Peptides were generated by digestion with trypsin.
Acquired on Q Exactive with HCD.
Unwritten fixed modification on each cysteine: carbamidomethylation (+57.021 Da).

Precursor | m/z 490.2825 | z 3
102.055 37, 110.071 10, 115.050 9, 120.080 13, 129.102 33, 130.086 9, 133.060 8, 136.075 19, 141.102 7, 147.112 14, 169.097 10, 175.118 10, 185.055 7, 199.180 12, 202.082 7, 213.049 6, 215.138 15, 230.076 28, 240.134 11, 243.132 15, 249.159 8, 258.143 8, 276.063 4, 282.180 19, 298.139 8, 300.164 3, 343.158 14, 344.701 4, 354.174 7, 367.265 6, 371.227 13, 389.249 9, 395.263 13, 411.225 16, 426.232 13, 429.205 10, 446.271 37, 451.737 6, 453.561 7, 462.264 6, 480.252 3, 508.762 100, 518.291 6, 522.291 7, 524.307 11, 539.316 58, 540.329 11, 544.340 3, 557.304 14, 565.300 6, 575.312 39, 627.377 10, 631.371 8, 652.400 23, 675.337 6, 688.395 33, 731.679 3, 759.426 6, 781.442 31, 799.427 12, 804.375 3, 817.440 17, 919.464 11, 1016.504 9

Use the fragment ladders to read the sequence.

Precursor record: m/z 490.2825 | charge 3+ | neutral mass 1467.826 Da.

y series, C-terminal end first, starting from the mass of water plus a proton (19.018):
y1 147.112: +128.094 = K
y ion 389.249: +242.137 = a gap that could be E + L/I, or K + N
y ion 446.271: +57.022 = G
y ion 575.312: +129.041 = E
y ion 688.395: +113.083 = L/I
y ion 817.440: +129.045 = E
Remaining mass between the last y ion and MH+: 651.39 = unidentified residues

b ions in order from the N-terminus, measured from a proton (1.007):
b2 258.143: +257.136 = a gap that could be A + W, or E + K, or R + T
b4 426.232: +168.089 = a gap that could be A + P
b5 539.316: +113.084 = L/I
b6 652.400: +113.084 = L/I
b7 781.442: +129.042 = E

What the steps support is [257.136][168.089]LLELEG[242.137]K; they leave the rest open. Leu and Ile weigh the same, so both are written L.

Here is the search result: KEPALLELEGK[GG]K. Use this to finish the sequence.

KE weighs 257.138, for the gap of 257.136.
PA weighs 168.090, for the gap of 168.089.
K[GG] weighs 242.138, for the gap of 242.137.
The peptide's calculated mass is 1467.830 Da.

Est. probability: 0.99
What each peak is:
ion	m/z
b(5)	539.316
y(4)	575.312
imm. E	102.055
y(3)	446.271
y(1)-H2O	129.102
y(5)	688.395
b(7)	781.442
b(6)	652.400
PAL internal	282.180
y(6)	817.440
EPAL internal	411.225
y(1)	147.112
y(4)-H2O	557.304
b(4)	426.232
PALL internal	395.263
y(6)-H2O	799.427
b(2)-H2O	240.134
PALLE internal	524.307
b(3)-H2O 2+	169.097
EGK[GG] internal	429.205
y(1)-NH3	130.086
y(2)	389.249
b(2)	258.143
EPA internal	298.139
b(5)-NH3	522.291
y(5) 2+	344.701